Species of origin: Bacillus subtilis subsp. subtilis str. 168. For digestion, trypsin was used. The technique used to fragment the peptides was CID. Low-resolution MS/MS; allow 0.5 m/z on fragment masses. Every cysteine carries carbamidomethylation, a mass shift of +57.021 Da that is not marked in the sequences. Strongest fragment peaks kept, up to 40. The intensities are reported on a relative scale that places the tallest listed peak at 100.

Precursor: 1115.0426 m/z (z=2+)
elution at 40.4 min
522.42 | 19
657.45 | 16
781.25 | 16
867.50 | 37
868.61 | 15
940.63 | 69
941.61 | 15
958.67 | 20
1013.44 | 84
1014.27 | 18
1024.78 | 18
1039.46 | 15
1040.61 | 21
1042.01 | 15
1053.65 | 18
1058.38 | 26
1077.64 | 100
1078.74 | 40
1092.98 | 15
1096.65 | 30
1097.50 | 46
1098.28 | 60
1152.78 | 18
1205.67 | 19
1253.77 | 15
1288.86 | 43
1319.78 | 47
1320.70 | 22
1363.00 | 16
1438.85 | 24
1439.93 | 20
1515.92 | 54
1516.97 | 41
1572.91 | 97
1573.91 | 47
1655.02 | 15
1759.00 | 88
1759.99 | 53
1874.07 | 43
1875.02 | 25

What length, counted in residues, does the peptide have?
Its length is 19 residues.

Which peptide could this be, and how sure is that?
1. NKIDWGPVNQPISEEAFER (99%)

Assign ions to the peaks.
y4 522.42, b5 657.45, y7 867.50, y7 M+1 868.61, b9 1024.78, y18^2+ 1058.38, y9 1077.64, y9 M+1 1078.74, b10 1152.78, y10 1205.67, y11 1319.78, y11 M+1 1320.70, b12 1363.00, y13 1515.92, y13 M+1 1516.97, y14 1572.91, y14 M+1 1573.91, y15 1759.00, y15 M+1 1759.99, y16 1874.07, y16 M+1 1875.02

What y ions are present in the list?
y4, y7, y9, y10, y11, y13, y14, y15, y16 and y18.